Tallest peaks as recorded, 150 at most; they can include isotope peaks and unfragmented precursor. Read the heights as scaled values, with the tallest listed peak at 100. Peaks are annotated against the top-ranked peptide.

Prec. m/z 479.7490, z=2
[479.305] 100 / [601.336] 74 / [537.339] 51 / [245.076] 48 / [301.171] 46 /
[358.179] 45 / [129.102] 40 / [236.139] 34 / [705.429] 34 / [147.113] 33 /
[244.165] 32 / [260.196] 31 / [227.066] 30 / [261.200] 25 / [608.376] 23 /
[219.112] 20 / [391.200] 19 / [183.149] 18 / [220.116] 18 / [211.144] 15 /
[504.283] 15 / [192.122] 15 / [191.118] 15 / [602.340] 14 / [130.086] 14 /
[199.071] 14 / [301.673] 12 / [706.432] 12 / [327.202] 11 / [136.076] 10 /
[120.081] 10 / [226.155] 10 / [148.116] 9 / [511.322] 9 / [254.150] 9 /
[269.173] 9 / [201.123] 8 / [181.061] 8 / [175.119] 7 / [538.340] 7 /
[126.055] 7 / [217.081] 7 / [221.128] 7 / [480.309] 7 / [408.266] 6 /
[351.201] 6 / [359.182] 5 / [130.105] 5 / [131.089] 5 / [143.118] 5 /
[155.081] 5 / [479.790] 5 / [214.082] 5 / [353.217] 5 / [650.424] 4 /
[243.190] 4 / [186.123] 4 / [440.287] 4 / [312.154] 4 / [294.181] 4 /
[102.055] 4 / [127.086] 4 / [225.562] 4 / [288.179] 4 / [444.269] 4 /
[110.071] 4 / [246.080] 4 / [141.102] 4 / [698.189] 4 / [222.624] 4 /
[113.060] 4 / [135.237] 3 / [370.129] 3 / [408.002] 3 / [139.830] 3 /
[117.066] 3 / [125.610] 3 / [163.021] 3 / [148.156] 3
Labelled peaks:
* 147.113 = y1
* 244.165 = y2
* 391.200 = y3
* 504.283 = y4
* 601.336 = y5
* 301.171 = y5++
* 245.076 = b2
* 129.102 = y1-H2O
* 130.086 = y1-NH3
* 226.155 = y2-H2O
* 327.202 = y3-CH4SO
* 440.287 = y4-CH4SO
* 537.339 = y5-CH4SO
* 269.173 = y5-CH4SO++
* 650.424 = y6-CH4SO
* 227.066 = b2-H2O
* 102.055 = a1
* 217.081 = a2
* 358.179 = int(PIM[Oxidation])
* 130.105 = y1-H2O 13C
* 148.116 = y1 13C
* 246.080 = b2 13C
* 301.673 = y5++ 13C
* 359.182 = int(PIM[Oxidation]) 13C
* 538.340 = y5-CH4SO 13C
* 602.340 = y5 13C
Top candidate: EDIPIM[Oxidation]PK
Match confidence: 0.99
Chemical formula: C42H71N9O14S
Calculated mass: 957.4841 Da
Error: -0.7 ppm
Intensity explained: 49%
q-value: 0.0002
Measured neutral mass: 957.483 Da

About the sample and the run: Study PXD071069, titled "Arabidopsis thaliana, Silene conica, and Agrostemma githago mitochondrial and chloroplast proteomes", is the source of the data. Sample details: organism: Arabidopsis thaliana; strain: Col-0; material: purified chloroplasts from rosette leaves; time: about 9 weeks after sowing; medium: potting mix, short day (10 h light); extract: PreOmics iST lysis, S-trap tryptic digest. Proteolysis: trypsin. Measured on Q Exactive HF (HCD).